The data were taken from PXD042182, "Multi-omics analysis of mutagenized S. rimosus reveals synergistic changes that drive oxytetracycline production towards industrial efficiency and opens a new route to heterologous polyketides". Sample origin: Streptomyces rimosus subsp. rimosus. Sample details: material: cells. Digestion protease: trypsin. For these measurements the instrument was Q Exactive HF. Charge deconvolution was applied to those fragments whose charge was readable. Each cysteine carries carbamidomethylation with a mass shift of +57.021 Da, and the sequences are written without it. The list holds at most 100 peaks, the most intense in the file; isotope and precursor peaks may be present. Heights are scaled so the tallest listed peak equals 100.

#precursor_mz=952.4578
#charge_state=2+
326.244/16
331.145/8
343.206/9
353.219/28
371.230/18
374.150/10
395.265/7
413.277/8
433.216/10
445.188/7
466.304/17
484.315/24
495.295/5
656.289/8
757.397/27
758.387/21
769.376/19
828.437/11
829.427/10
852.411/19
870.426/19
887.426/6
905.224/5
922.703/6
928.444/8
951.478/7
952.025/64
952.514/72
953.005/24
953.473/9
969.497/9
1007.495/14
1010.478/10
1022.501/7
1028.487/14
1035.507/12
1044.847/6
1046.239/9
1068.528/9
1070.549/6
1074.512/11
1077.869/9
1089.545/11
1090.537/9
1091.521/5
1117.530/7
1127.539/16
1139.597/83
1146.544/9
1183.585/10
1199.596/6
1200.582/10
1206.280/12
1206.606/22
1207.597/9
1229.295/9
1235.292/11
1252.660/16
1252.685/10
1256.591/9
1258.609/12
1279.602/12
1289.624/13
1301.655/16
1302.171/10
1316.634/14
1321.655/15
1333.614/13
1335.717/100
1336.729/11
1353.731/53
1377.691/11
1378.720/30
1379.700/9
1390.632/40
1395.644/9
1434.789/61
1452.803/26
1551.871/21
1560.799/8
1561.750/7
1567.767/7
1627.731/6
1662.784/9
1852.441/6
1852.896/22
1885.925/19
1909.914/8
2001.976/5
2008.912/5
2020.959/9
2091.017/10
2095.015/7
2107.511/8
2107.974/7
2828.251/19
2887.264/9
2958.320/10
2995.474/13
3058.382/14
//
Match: GLATGLGDEGGFAPNLGSNR at M+1
Reliability: moderate, 65%
Not ruled out: none found
Precursor neutral mass: 1902.901 Da (M+1 peak)
Identified fragments: y4 = 433.22, b6-H2O = 495.30, y7 = 757.40, y8 = 828.44, b11 = 928.44, y11 = 1089.55, b13 = 1146.54, y12-H2O = 1200.58, y13 = 1333.61, y14 = 1390.63